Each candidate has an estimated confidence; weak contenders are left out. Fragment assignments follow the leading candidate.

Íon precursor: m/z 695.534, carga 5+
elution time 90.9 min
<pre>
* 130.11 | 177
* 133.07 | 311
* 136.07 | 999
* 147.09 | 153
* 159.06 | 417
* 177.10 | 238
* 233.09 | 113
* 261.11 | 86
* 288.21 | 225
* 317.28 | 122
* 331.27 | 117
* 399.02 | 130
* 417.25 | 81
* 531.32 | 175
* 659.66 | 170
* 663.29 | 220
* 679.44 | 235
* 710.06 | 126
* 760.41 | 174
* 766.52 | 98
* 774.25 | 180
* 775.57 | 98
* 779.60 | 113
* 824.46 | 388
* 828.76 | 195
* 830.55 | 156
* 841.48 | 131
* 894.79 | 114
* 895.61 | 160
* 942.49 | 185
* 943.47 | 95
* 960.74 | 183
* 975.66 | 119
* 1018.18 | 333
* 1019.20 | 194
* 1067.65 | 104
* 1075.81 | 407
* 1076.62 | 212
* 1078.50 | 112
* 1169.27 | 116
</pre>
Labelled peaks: 288.21 [y2 +LR], 417.25 [y3 +E], 531.32 [y4 +N], 841.48 [y6 +FY], 942.49 [y7 +T], 710.06 [y10^2 +WHH(+15.99)], 766.52 [y11^2 +I], 830.55 [y12^2 +K], 894.79 [y13^2 +E], 960.74 [y14^2 +M], 1018.18 [y15^2 +D], 1075.81 [y16^2 +D], 779.60 [y17^3 +W], 261.11 [b2 +YP], 824.46 [y6-17], 1078.50 [y8-17], 233.09 [a2], 679.44 [b6-18 or y15^3], 136.07 [imm Y], 159.06 [imm W], 943.47 [y7+i]
Candidate: YPIEHGIITNWDDMEKIWHH(+15.99)TFYNELR
Chance of being right: 30%
Also possible: YPIEHGIITNWDDMEKIW(+15.99)HHTFYNELR, 25%; YPIEHGIITNWDDMEKIWH(+15.99)HTFYNELR, 15%; another sequence or form, 30%
Measured neutral mass: 3472.634 Da

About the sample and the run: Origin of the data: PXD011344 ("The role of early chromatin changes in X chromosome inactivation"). The material is from Mus musculus. Experimental condition: strain: TX1072 female embryonic stem cell line or derived clone; material: embryonic stem cell nuclear extract; extract: anti-FLAG immunoprecipitation, on-bead digest. Proteins were subjected to digestion with trypsin. Mass spectrometer Orbitrap Fusion, fragmentation HCD. Fragments were measured at unit resolution, so match them within 0.5 m/z.